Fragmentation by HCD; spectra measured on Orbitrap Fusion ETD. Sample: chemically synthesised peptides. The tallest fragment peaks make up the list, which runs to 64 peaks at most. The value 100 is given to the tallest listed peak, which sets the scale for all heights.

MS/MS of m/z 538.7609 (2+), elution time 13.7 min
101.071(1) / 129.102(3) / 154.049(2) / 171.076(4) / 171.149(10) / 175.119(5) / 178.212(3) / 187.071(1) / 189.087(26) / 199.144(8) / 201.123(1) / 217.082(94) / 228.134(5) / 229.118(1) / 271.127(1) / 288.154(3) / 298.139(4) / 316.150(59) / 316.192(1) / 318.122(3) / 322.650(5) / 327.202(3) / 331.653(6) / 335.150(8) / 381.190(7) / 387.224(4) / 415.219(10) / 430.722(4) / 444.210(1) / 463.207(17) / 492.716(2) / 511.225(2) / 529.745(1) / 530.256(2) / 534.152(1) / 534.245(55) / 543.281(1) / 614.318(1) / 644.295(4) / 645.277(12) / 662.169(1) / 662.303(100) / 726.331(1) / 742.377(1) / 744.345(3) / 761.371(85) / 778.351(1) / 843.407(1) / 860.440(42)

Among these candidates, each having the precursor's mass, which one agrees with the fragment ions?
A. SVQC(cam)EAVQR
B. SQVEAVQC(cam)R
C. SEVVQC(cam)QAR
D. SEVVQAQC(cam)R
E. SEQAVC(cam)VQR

Choice D (SEVVQAQC(cam)R). For the b and y ions, the match counts are 1 for A, 6 for B, 12 for C, 16 for D and 4 for E.

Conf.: almost certain, 99%
Interpreted peaks:
- imm. Q, 101.071
- internal VV-CO, 171.149
- y1, 175.119
- a2, 189.087
- internal VV, 199.144
- internal EV-CO, 201.123
- b2, 217.082
- internal VQ, 228.134
- internal EV, 229.118
- a3, 288.154
- b3-H2O, 298.139
- b3, 316.150
- y2-NH3, 318.122
- internal VVQ, 327.202
- y5++, 331.653
- y2, 335.150
- y6++, 381.190
- a4, 387.224
- b4, 415.219
- y7++, 430.722
- y3, 463.207
- y4, 534.245
- b5, 543.281
- b6, 614.318
- y5-NH3, 645.277
- y5, 662.303
- b7, 742.377
- y6-NH3, 744.345
- y6, 761.371
- y7-NH3, 843.407
- y7, 860.440